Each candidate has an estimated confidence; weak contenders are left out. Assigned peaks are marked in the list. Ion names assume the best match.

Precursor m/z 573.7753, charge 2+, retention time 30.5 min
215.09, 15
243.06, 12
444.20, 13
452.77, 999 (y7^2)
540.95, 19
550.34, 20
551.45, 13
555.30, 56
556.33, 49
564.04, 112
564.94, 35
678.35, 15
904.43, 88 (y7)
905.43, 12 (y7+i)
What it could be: {"EIPEQDM[+15.9949]IR": 0.90}
Modified residues: oxidation on M7
Molecular formula: C47H79N13O18S
Calculated monoisotopic mass: 1145.5387 Da
Mass error: -2.3 ppm
Bond coverage: 1 of 8
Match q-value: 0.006

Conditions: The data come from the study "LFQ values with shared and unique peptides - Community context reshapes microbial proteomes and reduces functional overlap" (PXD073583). Experimental condition: medium: YCFA medium. The digest was prepared with trypsin. Which fragmentation method? CID. Low-resolution MS/MS; allow 0.5 m/z on fragment masses.